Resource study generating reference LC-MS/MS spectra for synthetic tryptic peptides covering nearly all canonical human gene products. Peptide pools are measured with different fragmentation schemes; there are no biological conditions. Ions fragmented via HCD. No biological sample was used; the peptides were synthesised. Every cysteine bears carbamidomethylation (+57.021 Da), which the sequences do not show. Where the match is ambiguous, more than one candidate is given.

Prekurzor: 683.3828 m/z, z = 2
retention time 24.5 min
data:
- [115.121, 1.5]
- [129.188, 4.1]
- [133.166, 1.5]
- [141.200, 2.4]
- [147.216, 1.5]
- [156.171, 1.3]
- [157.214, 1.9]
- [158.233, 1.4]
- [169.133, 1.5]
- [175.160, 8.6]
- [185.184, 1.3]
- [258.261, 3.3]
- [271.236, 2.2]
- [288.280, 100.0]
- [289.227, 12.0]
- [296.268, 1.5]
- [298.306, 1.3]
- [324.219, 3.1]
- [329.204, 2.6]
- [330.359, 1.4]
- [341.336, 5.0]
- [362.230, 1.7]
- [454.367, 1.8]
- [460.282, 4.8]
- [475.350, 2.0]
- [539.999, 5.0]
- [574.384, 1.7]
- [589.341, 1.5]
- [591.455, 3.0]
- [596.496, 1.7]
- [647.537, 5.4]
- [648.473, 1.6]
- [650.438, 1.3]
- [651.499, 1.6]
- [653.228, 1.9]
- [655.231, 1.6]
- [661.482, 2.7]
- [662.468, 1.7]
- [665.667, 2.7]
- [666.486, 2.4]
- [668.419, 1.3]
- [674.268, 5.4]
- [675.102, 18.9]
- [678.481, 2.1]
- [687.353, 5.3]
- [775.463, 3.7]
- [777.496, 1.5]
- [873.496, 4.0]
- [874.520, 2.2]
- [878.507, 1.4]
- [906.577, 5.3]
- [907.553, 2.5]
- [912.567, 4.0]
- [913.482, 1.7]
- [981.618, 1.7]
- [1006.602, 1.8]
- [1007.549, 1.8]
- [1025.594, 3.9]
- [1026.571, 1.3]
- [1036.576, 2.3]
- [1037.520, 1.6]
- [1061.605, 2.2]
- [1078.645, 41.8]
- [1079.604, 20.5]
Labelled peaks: -
Candidates, best first: {"ALRIHSVEGDLR": 0.60, "anything else": 0.40}